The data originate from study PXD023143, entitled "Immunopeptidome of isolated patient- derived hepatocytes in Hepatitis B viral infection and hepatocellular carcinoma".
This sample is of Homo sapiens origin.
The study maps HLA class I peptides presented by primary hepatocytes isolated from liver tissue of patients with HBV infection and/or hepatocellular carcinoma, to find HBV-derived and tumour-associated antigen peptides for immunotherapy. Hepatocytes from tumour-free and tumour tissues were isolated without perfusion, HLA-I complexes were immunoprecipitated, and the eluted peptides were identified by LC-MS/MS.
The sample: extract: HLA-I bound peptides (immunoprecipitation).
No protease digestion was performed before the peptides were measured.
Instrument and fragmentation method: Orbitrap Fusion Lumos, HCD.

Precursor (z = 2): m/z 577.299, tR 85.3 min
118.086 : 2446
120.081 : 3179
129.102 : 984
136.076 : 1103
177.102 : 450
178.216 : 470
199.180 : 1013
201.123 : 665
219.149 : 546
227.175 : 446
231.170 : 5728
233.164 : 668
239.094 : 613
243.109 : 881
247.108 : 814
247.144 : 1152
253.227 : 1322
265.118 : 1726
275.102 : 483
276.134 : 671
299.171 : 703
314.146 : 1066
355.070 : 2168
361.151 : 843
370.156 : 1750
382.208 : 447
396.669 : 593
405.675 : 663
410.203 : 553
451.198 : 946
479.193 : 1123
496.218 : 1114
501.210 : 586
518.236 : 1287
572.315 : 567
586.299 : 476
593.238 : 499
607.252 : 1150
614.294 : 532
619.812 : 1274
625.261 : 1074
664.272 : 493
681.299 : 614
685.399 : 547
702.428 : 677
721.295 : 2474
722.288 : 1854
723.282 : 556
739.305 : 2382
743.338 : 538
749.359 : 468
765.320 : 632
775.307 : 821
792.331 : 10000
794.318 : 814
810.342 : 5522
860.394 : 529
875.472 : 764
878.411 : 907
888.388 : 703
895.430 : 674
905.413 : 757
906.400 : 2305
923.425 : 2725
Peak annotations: 118.086 [y1] | 120.081 [F immonium] | 136.076 [Y immonium] | 199.180 [internal-LI-CO] | 227.175 [internal-LI] | 231.170 [y2] | 243.109 [internal-QN] | 265.118 [a2] | 275.102 [b2-H2O] | 276.134 [internal-FQ] | 299.171 [internal-NAL] | 314.146 [internal-QNA] | 479.193 [b4-H2O] | 496.218 [internal-YGFQ] | 607.252 [b5-H2O] | 625.261 [b5] | 721.295 [b6-H2O] | 739.305 [b6] | 792.331 [b7-H2O] | 810.342 [b7] | 895.430 [a8] | 905.413 [b8-H2O] | 906.400 [b8-NH3] | 923.425 [b8]
Proposed sequence: EYGFQNALIV - 0.99
PTMs: none
Monoisotopic mass: 1152.5815 Da
Matched intensity: 61%
Backbone bonds with an ion: 5 of 9
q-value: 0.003
Species: Bos taurus
Observed mass: 1152.583 Da